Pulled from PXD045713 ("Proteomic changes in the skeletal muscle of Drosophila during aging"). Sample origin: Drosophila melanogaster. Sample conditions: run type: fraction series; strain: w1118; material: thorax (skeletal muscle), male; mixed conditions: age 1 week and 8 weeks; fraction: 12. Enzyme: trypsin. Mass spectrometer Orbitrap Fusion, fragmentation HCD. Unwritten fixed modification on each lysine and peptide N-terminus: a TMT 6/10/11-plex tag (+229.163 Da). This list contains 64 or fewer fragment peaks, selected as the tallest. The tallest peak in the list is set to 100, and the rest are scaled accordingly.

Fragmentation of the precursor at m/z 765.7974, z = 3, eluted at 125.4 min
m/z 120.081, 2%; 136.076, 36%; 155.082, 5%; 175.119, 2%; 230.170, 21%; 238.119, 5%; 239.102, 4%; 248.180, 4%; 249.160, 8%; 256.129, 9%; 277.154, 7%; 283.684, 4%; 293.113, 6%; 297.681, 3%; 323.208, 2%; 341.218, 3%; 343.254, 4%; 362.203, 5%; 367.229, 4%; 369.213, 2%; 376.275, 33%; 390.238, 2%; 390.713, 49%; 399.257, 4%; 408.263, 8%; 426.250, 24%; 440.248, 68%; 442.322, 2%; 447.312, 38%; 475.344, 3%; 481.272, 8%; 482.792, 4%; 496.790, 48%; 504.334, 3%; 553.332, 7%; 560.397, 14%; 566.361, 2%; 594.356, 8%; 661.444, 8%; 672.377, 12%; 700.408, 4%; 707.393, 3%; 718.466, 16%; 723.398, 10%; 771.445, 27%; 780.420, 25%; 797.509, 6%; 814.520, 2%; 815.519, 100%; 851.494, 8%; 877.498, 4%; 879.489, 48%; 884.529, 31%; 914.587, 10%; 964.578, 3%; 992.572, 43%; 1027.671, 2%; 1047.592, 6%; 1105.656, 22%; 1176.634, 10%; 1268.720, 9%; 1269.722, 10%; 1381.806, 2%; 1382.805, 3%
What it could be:
  HNIEGVLIYIVPGTLAK (very high)
Formula: C102[13C]8H181N23[15N]2O27 | Theoretical neutral mass: 2294.3768 Da | Error: -2.8 ppm | From protein: Glycosaminoglycan xylosylkinase homolog (CG3631, Q95T10) | Location: 245-261 | Organism: Drosophila melanogaster
Marked peaks:
136.076 → Y immonium
155.082 → int(PG)
230.170 → intact tag
238.119 → int(PGT-H2O)
249.160 → int(IY-CO)
256.129 → int(PGT)
277.154 → int(IY)
297.681 → b3^2
362.203 → b4^2
367.229 → b1
369.213 → int(PGTL)
376.275 → y1
390.238 → int(LIY)
390.713 → b5^2
399.257 → y6-H2O^2
408.263 → y6^2
440.248 → b6^2
447.312 → y2
481.272 → b2
496.790 → b7^2
553.332 → b8^2
560.397 → y3
566.361 → a3
594.356 → b3
661.444 → y4
718.466 → y5
723.398 → b4
780.420 → b5
797.509 → y6-H2O
815.519 → y6
851.494 → a6
879.489 → b6
914.587 → y7
964.578 → a7
992.572 → b7
1027.671 → y8
1105.656 → b8
1268.720 → b9
1269.722 → b9+i
1381.806 → b10
1382.805 → b10+i